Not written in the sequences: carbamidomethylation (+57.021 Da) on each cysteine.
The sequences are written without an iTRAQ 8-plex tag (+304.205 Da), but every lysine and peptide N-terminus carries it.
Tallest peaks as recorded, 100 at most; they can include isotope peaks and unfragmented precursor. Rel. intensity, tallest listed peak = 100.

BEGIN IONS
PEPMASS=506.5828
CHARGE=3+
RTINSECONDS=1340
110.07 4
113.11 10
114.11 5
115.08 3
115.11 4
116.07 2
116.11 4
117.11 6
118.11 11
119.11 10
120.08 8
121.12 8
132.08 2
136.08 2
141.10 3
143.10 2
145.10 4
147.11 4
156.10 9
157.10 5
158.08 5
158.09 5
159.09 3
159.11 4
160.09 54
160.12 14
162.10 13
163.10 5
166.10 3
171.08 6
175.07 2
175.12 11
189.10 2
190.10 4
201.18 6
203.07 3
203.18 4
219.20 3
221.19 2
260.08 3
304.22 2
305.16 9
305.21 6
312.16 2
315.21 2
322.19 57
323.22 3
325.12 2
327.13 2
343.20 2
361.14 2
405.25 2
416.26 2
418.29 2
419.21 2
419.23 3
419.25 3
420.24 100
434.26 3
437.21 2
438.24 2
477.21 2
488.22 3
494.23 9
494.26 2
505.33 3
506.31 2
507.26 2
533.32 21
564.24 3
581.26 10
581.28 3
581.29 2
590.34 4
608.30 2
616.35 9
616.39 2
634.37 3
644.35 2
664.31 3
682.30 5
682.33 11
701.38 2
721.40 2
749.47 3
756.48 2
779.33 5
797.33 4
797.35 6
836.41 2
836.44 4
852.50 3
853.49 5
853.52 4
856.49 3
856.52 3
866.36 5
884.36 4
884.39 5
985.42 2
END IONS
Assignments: 175.12 [y1 +R]; 322.19 [y2 +F]; 437.21 [y3 +D]; 494.23 [y4 +G]; 581.26 [y5 +S]; 682.33 [y6 +T]; 797.35 [y7 +D]; 884.39 [y8 +S]; 985.42 [y9 +T]; 420.24 [b1 +D]; 533.32 [b2 +I]; 634.37 [b3 +T]; 721.40 [b4 +S]; 836.44 [b5 +D]; 158.09 [y1-NH3]; 305.16 [y2-NH3]; 419.21 [y3-H2O]; 477.21 [y4-NH3]; 564.24 [y5-NH3]; 664.31 [y6-H2O]; 779.33 [y7-H2O]; 866.36 [y8-H2O]; 616.35 [b3-H2O]; 175.07 [int(SD-CO)]; 203.07 [int(SD)]; 260.08 [int(SGD)]; 361.14 [int(DTSG)]; 305.21 [cleaved tag]; 113.11 [tag reporter]; 114.11 [tag reporter]; 115.11 [tag reporter]; 116.11 [tag reporter]; 117.11 [tag reporter]; 118.11 [tag reporter]; 119.11 [tag reporter]; 121.12 [tag reporter]
Peptide call: DITSDTSGDFR [very high, 99%]
Modifications: only the fixed ones | Calculated monoisotopic mass: 1516.7312 Da | Mass error: -3.1 ppm | Matched intensity: 57% | Source protein: Annexin A1 (Anxa1, P10107) | Species: Mus musculus | Precursor neutral mass: 1516.727 Da

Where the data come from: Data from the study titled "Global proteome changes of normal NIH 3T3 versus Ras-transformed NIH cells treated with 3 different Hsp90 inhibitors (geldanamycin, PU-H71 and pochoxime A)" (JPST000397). Sample source (organism): Mus musculus. Experimental condition: material: cultured fibroblast cells; time: 24 h treatment; medium: DMEM with 10% fetal bovine serum; mixed in run: normal NIH-3T3 and Ras-transformed NIH-3T3 cells treated with vehicle (DMSO), geldanamycin, PU-H71 or pochoxime A. Enzyme: trypsin. Spectra from TripleTOF 5600.